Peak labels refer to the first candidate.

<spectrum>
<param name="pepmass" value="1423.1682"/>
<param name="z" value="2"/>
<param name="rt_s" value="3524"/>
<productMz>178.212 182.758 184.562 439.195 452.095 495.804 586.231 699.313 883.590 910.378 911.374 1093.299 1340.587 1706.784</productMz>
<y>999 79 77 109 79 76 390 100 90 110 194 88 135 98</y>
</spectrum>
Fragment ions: y8+ 910.38 | y12+ 1340.59 | b4+ 439.20 | b5+ +M(+15.99) 586.23 | b6+ +I 699.31
Call: (-17.03)-QAQQM(+15.99)IQPQSPVAVSQSKPGC(+57.02)YDNGK
Probability: 60%
Lower-ranked matches: none

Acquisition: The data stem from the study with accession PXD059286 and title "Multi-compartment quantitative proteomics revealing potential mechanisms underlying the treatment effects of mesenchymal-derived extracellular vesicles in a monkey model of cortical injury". The sample is from Macaca mulatta. Recorded for this sample: material: depleted plasma; health: cortical injury of primary motor cortex; time: 14 days after injury (before second infusion). The digest was prepared with trypsin. Fragmentation: HCD; instrument: Orbitrap Fusion Lumos.